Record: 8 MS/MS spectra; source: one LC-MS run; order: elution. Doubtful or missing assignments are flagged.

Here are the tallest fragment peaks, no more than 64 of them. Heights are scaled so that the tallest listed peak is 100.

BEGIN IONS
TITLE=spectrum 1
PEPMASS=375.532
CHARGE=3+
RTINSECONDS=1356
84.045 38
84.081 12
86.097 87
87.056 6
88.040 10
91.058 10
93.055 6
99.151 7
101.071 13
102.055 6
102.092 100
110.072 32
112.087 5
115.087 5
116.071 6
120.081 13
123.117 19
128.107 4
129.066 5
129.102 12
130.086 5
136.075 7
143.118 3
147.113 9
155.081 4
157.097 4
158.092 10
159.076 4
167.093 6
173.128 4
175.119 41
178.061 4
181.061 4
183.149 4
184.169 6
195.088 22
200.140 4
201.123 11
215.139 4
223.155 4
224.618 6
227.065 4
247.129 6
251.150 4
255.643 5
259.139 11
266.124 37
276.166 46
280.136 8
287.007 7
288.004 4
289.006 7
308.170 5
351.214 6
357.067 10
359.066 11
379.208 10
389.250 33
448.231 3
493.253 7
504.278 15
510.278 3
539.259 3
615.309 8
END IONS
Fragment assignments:
175.119 → y_1
276.166 → y_2
389.250 → y_3
504.278 → y_4
129.066 → b_2
266.124 → b_3
379.208 → b_4
493.253 → b_5
247.129 → b_5(2+)
158.092 → y_1-NH3
259.139 → y_2-NH3
615.309 → y_5-NH3
101.071 → a_2
351.214 → a_4
167.093 → internal-GH-CO
195.088 → internal-GH
215.139 → internal-LT
223.155 → internal-HI-CO
251.150 → internal-HI
308.170 → internal-GHI
84.045 → imm(Q-NH3)
86.097 → imm(L/I)
87.056 → imm(N)
88.040 → imm(D)
110.072 → imm(H)
112.087 → imm(R-NH3)
Possible identities:
#1 AGHINQDLTR, confident, 99%
Modifications: none
Elemental formula: C46H77N17O16
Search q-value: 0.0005

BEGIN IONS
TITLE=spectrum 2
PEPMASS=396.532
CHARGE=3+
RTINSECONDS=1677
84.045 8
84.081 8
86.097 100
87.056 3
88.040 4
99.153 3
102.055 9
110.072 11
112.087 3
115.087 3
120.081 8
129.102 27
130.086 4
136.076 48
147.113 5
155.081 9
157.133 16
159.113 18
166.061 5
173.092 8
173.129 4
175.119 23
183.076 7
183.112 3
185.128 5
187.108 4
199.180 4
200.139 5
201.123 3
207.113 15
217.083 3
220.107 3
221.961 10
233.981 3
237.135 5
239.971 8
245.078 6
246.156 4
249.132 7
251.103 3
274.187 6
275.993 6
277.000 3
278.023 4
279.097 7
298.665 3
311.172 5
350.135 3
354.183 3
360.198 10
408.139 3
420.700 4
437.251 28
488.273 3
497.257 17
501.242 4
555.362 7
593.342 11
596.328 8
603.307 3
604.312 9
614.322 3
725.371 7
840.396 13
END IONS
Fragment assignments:
175.119 → y_1
246.156 → y_2
360.198 → y_3
497.257 → y_4
249.132 → y_4(2+)
596.328 → y_5
298.665 → y_5(2+)
725.371 → y_6
840.396 → y_7
420.700 → y_7(2+)
185.128 → b_2
354.183 → y_6-H2O(2+)
157.133 → a_2
217.083 → internal-DE-CO
237.135 → internal-VH
245.078 → internal-DE
251.103 → internal-YD-CO
279.097 → internal-YD
350.135 → internal-AYD
408.139 → internal-YDE
84.045 → imm(E-H2O)
86.097 → imm(L/I)
87.056 → imm(N)
88.040 → imm(D)
102.055 → imm(E)
110.072 → imm(H)
112.087 → imm(R-NH3)
136.076 → imm(Y)
Possible identities:
#1 LAYDEVHNAR, confident, 99%
Modifications: none
Elemental formula: C51H78N16O17
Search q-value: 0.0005

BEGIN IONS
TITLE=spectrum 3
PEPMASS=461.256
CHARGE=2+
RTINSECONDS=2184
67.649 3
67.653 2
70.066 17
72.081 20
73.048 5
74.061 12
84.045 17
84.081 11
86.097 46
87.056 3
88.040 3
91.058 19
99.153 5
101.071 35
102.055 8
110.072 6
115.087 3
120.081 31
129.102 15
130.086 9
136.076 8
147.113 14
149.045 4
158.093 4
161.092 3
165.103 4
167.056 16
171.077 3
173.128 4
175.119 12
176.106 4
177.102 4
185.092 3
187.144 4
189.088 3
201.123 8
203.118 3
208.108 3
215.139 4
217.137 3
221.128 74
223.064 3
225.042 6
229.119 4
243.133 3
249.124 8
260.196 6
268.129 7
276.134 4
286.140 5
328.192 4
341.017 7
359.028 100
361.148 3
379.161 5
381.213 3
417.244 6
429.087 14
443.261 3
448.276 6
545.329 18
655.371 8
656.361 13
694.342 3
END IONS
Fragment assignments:
147.113 → y_1
260.196 → y_2
448.276 → y_4
545.329 → y_5
249.124 → b_2
129.102 → y_1-H2O
130.086 → y_1-NH3
655.371 → y_6-H2O
656.361 → y_6-NH3
328.192 → y_6-H2O(2+)
74.061 → a_1
221.128 → a_2
268.129 → internal-PST-H2O
286.140 → internal-PST
70.066 → imm(P)
84.045 → imm(Q-NH3)
84.081 → imm(K-NH3)
86.097 → imm(L/I)
101.071 → imm(Q)
120.081 → imm(F)
Possible identities:
#1 TFQPSTLK, possible, 40%
#2 TFQPSTIK, possible, 40%
#3 anything else, unlikely, 20%
Mass alone cannot separate the I and L versions.

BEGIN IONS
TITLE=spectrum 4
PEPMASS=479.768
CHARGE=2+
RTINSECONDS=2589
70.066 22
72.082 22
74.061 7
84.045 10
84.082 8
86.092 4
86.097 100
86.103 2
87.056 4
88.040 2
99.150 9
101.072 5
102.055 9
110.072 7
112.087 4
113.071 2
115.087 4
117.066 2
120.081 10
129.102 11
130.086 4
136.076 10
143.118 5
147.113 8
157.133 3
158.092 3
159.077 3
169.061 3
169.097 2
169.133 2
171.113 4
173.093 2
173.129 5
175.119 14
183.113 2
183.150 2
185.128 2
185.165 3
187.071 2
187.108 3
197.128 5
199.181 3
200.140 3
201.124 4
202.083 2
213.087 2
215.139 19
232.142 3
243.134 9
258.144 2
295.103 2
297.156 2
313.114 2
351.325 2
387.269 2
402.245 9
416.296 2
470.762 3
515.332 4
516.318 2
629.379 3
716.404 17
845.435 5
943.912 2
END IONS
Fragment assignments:
175.119 → y_1
402.245 → y_4
515.332 → y_5
629.379 → y_6
716.404 → y_7
845.435 → y_8
243.134 → b_2
158.092 → y_1-NH3
215.139 → a_2
470.762 → parent-H2O(2+)
143.118 → internal-LG-CO
171.113 → internal-LG
202.083 → internal-SN
84.045 → imm(E-H2O)
86.097 → imm(L/I)
87.056 → imm(N)
102.055 → imm(E)
112.087 → imm(R-NH3)
Possible identities:
#1 LESNLGGIR, confident, 99%
Modifications: none
Elemental formula: C40H71N13O14
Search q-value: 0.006

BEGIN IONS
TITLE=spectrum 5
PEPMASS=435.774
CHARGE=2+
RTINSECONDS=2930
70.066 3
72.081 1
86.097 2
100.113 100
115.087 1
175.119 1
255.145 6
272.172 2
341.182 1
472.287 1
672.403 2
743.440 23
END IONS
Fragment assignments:
175.119 → y_1
272.172 → y_2
472.287 → y_4
255.145 → y_2-NH3
70.066 → imm(P)
72.081 → imm(V)
86.097 → imm(L/I)
Possible identities:
#1 SVLVLSPR, probable, 90%
Modifications: none
Elemental formula: C39H71N11O11
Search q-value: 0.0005

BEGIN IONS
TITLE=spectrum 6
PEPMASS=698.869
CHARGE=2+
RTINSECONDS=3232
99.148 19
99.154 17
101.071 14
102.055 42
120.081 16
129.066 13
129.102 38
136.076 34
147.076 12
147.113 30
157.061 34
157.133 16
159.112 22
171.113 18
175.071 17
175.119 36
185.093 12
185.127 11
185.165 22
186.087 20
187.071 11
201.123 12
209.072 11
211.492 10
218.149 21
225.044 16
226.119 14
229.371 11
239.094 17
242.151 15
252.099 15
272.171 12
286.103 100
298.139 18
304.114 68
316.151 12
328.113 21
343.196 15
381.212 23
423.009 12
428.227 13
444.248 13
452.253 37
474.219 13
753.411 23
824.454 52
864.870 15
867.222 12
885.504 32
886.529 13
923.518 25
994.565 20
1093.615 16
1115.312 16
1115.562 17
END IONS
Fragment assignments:
147.113 → y_1
218.149 → y_2
381.212 → y_3
452.253 → y_4
753.411 → y_7
824.454 → y_8
923.518 → y_9
994.565 → y_10
1093.615 → y_11
175.071 → b_2
304.114 → b_3
474.219 → b_5
129.102 → y_1-H2O
201.123 → y_2-NH3
157.061 → b_2-H2O
286.103 → b_3-H2O
147.076 → a_2
171.113 → internal-VA
242.151 → internal-AVA
298.139 → internal-SEV-H2O
316.151 → internal-SEV
343.196 → internal-AVAT
102.055 → imm(E)
136.076 → imm(Y)
Possible identities:
#1 SSEVAVATTVAYAK, confident, 99%
Modifications: none
Elemental formula: C61H101N15O22
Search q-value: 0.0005

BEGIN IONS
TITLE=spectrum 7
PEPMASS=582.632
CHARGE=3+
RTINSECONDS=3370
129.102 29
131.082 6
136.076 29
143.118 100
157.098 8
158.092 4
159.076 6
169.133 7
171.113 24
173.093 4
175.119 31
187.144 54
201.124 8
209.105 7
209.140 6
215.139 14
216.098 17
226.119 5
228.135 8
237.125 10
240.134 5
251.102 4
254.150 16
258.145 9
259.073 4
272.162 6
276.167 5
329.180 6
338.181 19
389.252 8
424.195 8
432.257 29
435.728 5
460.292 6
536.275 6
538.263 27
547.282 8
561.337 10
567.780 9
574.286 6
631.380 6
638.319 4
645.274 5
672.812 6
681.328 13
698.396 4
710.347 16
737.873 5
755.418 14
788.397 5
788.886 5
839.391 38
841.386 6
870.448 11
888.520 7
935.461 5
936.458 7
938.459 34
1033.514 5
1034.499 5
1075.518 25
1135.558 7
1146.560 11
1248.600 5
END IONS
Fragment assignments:
175.119 → y_1
432.257 → y_4
547.282 → y_5
710.347 → y_6
839.391 → y_7
938.459 → y_8
1075.518 → y_9
538.263 → y_9(2+)
1146.560 → y_10
681.328 → y_12(2+)
737.873 → y_13(2+)
788.397 → y_14(2+)
171.113 → b_2
272.162 → b_3
158.092 → y_1-NH3
672.812 → y_12-NH3(2+)
254.150 → b_3-H2O
143.118 → a_2
131.082 → internal-SA-CO
159.076 → internal-SA
173.093 → internal-TA
187.144 → internal-IT-CO
209.105 → internal-AH
215.139 → internal-IT
216.098 → internal-NT
228.135 → internal-IN
240.134 → internal-SAV-H2O
258.145 → internal-SAV
329.180 → internal-TIN
424.195 → internal-NTAH
136.076 → imm(Y)
Possible identities:
#1 GITINTAHVEYDSAVR, confident, 99%
Modifications: none
Elemental formula: C75H120N22O26
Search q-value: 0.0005
Probable co-eluting peptide: KYSQGNVSAVGVTYDGHTALTR [z=4] - y_2 276.167, y_3 389.252, y_4 460.292, y_5 561.337, y_6 698.396, y_7 755.418, y_8 870.448, b_9 935.461, y_9 1033.514

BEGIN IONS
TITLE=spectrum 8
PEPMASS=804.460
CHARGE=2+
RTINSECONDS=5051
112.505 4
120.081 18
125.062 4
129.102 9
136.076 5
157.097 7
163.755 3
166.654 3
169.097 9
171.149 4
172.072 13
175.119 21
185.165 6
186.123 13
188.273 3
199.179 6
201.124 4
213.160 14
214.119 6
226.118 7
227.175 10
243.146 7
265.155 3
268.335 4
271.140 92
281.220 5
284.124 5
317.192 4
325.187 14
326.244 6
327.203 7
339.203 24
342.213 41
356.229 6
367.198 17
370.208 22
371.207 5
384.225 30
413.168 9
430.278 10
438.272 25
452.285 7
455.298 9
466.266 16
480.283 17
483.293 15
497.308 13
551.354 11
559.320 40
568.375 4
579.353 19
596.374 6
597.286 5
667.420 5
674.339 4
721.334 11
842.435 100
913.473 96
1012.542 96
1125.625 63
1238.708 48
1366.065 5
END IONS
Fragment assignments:
175.119 → y_1
317.192 → y_3
430.278 → y_4
559.320 → y_5
674.339 → y_6
842.435 → y_8
913.473 → y_9
1012.542 → y_10
1125.625 → y_11
1238.708 → y_12
157.097 → b_2
271.140 → b_3
370.208 → b_4
483.293 → b_5
596.374 → b_6
466.266 → b_5-NH3
579.353 → b_6-NH3
129.102 → a_2
243.146 → a_3
342.213 → a_4
455.298 → a_5
169.097 → internal-AP
172.072 → internal-GN
185.165 → internal-VL-CO
186.123 → internal-NV-CO
199.179 → internal-LL-CO
213.160 → internal-VL
214.119 → internal-NV
227.175 → internal-LL
284.124 → internal-PAD
326.244 → internal-VLL
327.203 → internal-NVL
339.203 → internal-VAPA
384.225 → internal-GNVL
413.168 → internal-PADE
597.286 → internal-PADEIA
Possible identities:
#1 VGNVLLVAPADEIAAR, confident, 99%
Modifications: none
Elemental formula: C71H122N20O22
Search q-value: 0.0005

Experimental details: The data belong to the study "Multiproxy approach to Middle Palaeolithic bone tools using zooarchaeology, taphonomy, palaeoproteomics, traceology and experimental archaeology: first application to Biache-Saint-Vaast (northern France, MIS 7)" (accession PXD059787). 10 mg bone powder drilled with a diamond-tipped drill, digested in 96-well plates, C18 plate peptide cleanup; analysed by MALDI-FTICR (solarix XR 9.4 T) and nanoLC Orbitrap Q Exactive Plus. The protein sample was treated with trypsin for digestion. MS/MS fragmentation: HCD.